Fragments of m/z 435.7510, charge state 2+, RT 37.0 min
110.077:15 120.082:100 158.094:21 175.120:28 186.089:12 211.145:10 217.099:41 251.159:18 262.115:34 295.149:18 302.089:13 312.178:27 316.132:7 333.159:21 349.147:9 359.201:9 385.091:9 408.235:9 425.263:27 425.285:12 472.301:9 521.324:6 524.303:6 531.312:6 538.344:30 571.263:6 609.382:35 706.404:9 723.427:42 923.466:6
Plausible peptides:
- FNLAHLR, medium, 80%
- FNALHLR, very low, 15%
The peaks leave doubt about the order of one residue pair.
Precursor neutral mass: 869.487 Da
Peak identities (first sequence): 120.082 F immonium, 158.094 y1-NH3, 175.120 y1, 262.115 b2, 408.235 y3-NH3, 425.263 y3, 609.382 y5, 706.404 y6-NH3, 723.427 y6

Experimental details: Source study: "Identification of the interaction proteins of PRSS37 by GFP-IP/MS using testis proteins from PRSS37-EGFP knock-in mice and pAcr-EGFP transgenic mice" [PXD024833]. Species of origin: Mus musculus. Sample details: material: testis; genotype: PRSS37-EGFP knock-in heterozygous; extract: anti-GFP immunoprecipitation. Digestion was done with trypsin. MS instrument: TripleTOF 5600.